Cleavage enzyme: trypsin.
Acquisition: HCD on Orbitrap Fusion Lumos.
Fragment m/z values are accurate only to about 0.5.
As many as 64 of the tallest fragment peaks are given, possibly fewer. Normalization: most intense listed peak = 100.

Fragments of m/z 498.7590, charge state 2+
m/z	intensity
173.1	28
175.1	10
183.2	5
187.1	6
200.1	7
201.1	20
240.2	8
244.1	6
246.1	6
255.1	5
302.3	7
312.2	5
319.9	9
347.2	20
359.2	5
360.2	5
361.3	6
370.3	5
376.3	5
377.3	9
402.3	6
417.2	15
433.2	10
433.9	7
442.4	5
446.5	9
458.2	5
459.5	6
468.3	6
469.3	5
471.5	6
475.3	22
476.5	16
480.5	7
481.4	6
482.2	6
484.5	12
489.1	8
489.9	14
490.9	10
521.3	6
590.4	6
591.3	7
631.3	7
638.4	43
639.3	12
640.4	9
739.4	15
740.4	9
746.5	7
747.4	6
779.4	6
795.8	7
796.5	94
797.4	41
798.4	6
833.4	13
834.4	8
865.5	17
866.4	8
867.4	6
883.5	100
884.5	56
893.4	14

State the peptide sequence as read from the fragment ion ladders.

Taking the precursor at m/z 498.7590 with its charge of 2+, we get a neutral mass of 995.503 Da.

y series, C-terminal end first, starting from the mass of water plus a proton (19.018):
y1 175.1: +156.1 = R
y2 246.1: +71.0 = A
y3 347.2: +101.1 = T
y4 475.3: +128.1 = K/Q
y5 638.4: +163.1 = Y
y6 739.4: +101.0 = T
y7 796.5: +57.1 = G
y8 883.5: +87.0 = S
How far from the last y ion to MH+? 113.0 = L/I

b series, N-terminal residue first, counted from a proton (1.007):
b2 201.1: +200.1 = perhaps A + E, or C + P, or L/I + S, or T + V (order unknown)
b4 359.2: +158.1 = perhaps A + S, or G + T (order unknown)

The match is the peptide LSGTYQTAR. Its calculated mass is 995.504 Da. The ladders do not distinguish L from I or K from Q.

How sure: 0.99
Fragment ions: [(175.1, "y1"), (246.1, "y2"), (347.2, "y3"), (475.3, "y4"), (638.4, "y5"), (319.9, "y5^2+"), (739.4, "y6"), (370.3, "y6^2+"), (796.5, "y7"), (883.5, "y8"), (201.1, "b2"), (359.2, "b4"), (458.2, "y4-NH3"), (779.4, "y7-NH3"), (865.5, "y8-H2O"), (433.2, "y8-H2O^2+"), (183.2, "b2-H2O"), (240.2, "b3-H2O"), (173.1, "a2"), (489.9, "precursor-H2O^2+"), (639.3, "y5 13C"), (740.4, "y6 13C"), (797.4, "y7 13C"), (884.5, "y8 13C")]